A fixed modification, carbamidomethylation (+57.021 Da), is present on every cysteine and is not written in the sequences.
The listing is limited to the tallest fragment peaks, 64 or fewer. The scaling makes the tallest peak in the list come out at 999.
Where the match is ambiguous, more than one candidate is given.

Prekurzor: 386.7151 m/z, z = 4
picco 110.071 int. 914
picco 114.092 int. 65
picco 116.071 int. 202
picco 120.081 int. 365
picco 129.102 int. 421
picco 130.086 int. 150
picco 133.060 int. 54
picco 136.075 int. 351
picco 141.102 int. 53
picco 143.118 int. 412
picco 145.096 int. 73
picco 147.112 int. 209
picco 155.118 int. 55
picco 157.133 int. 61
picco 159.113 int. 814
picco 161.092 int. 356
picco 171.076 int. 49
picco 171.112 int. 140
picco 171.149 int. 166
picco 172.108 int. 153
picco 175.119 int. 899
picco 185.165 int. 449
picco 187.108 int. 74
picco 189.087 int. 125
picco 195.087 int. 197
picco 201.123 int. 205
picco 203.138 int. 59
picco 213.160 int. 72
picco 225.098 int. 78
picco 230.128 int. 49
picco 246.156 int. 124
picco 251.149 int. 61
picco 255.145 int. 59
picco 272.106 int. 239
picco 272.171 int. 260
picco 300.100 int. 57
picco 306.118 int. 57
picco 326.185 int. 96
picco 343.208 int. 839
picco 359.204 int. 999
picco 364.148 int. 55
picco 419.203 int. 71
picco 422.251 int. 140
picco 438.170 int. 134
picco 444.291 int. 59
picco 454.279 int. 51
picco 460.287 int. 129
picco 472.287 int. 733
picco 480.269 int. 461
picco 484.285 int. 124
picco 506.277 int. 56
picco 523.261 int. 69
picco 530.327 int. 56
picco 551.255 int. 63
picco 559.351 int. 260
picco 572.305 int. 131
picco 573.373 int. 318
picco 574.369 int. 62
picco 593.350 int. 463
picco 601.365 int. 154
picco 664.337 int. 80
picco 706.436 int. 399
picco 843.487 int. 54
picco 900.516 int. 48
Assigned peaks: y1+ +R 175.119, y2+ +A 246.156, y3+ +P 343.208, y3++ 172.108, y4+ +H 480.269, y5+ +I 593.350, y6+ +L 706.436, y7+ +H 843.487, y7++ 422.251, y8+ +G 900.516, y10++ +DQ 572.305, b2+ +TS 189.087, y3-NH3+ 326.185, y9-NH3++ 506.277, b2-H2O+ 171.076, a2+ 161.092, DQGH internal 438.170, imm(H) 110.071
ID: TSVLDQGHLIHPAR
Certainty: 0.99
Next best: none close
Formula: C67H110N22O20
Precursor mass error: +3.0 ppm
Share of listed intensity explained: 38%
Protein: 3-oxoacyl-(Acyl-carrier-protein) reductase (NCU04592, Q1K625)
Organism: Neurospora crassa

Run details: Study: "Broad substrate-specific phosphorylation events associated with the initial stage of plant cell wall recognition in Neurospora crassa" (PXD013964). This one is from Neurospora crassa. Conditions of this sample: strain: FGSC 2489; genotype: wild type; medium: Vogel's salts, pre-grown on 2% sucrose; treatment: glucomannodextrins; dose: 2 mM; time: 2 minute. Digestion protease: trypsin. The spectra were recorded on Q Exactive.